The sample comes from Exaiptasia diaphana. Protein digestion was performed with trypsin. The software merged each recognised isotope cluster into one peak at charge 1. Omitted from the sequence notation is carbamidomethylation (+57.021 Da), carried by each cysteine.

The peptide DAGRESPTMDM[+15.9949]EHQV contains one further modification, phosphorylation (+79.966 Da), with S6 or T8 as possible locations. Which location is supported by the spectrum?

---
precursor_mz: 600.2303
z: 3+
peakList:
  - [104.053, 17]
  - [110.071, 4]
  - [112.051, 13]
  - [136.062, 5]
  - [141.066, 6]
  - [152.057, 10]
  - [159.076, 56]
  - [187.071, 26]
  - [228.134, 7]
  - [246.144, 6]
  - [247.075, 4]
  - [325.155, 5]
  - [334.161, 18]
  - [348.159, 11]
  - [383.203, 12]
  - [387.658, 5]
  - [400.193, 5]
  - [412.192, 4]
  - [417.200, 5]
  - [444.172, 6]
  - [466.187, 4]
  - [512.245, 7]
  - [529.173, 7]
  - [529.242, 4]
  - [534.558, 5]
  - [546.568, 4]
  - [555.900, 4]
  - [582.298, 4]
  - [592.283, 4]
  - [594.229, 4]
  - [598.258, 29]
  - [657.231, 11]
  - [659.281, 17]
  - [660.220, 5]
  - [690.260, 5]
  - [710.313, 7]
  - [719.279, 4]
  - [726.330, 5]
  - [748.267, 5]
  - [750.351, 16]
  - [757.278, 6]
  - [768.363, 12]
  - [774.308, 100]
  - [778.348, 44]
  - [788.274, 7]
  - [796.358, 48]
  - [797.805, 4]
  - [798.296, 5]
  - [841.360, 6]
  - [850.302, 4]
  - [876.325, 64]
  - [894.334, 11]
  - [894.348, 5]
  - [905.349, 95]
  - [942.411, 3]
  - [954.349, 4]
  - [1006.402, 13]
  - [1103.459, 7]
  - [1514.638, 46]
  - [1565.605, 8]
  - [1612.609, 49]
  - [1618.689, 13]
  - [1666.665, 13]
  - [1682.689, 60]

The modified site is S6, giving DAGRES[+79.9663]PTMDM[+15.9949]EHQV. There is a fit between y8 at 1006.402 and y9 at 1103.459 and S6, and none between y8 at 1006.402 and y9 at 1103.459 and T8.

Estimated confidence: very high
Assigned peaks:
immonium M 104.053
immonium H 110.071
a2 159.076
b2 187.071
y2-H2O 228.134
y2 246.144
internal-MD 247.075
b7-H3PO4^2+ 348.159
y3 383.203
y6^2+ 387.658
b4 400.193
y7-H2O^2+ 444.172
y4 512.245
internal-DM[+15.9949]EH 529.173
b5 529.242
parent-H2O^3+ 594.229
b6-H3PO4 598.258
y5 659.281
y6-CH4SO 710.313
y6-NH3 757.278
y6 774.308
b8-H3PO4 796.358
y13-H2O^2+ 797.805
y13-NH3^2+ 798.296
b8-H2O 876.325
b8 894.334
y7 905.349
y8 1006.402
y9 1103.459
y13-H3PO4 1514.638
y13 1612.609